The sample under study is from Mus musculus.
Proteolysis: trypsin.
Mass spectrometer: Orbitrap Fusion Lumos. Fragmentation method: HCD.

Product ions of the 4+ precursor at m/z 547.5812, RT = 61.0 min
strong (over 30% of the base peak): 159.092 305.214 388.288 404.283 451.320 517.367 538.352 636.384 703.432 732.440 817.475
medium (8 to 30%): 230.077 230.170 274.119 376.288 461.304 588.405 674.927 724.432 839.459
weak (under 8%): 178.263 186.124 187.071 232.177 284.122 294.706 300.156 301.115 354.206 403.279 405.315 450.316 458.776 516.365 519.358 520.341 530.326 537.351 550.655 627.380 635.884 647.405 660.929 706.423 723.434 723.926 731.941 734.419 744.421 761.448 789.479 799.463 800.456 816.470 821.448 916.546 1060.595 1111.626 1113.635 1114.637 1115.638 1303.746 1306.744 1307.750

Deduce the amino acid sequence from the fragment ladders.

Since the precursor at m/z 547.5812 has charge 4+, its neutral mass is 2186.296 Da.

Series: y; read from: C-terminus; start: water plus a proton (19.018):
y1 451.320: +432.302 = K(+304.21)
y2 538.352: +87.032 = S
y3 724.432: +186.080 = W
y4 839.459: +115.027 = D
Delta (MH+ - last y): 1347.84 = a stretch of undetermined residues

Reading from the N-terminal end, the b series starts at a proton (1.007):
b1 404.283: +403.276 = V with the terminal +304.21
b2 517.367: +113.084 = L/I
b3 588.405: +71.038 = A
b4 703.432: +115.027 = D
b5 817.475: +114.043 = N
b6 916.546: +99.071 = V

The complement of y 839.459 lies 432.31 from b 916.546: K(+304.21)

The peptide matched here is (tmtpro)-VIADNVK(tmtpro)DWSK(tmtpro); its mass is calculated as 2186.288 Da. These steps cannot tell L from I.

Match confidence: 99%
Annotation: 159.09 [immonium W]; 187.07 [internal-AD]; 230.08 [internal-DN]; 274.12 [internal-WS]; 300.16 [internal-IAD]; 301.12 [internal-ADN]; 305.21 [whole tag]; 354.21 [y3-NH3++]; 376.29 [a1]; 404.28 [b1]; 451.32 [y1]; 517.37 [b2]; 520.34 [y2-H2O]; 538.35 [y2]; 588.41 [b3]; 627.38 [y5-H2O++]; 636.38 [y5++]; 647.41 [internal-VK(tmtpro)D]; 674.93 [b7++]; 703.43 [b4]; 706.42 [y3-H2O]; 723.43 [b8-H2O++]; 723.93 [b8-NH3++]; 724.43 [y3]; 732.44 [b8++]; 734.42 [internal-K(tmtpro)DW]; 761.45 [internal-DNVK(tmtpro)]; 789.48 [a5]; 799.46 [b5-H2O]; 800.46 [y8++]; 816.47 [b9-H2O++]; 817.48 [b5]; 821.45 [y4-H2O]; 839.46 [y4]; 916.55 [b6]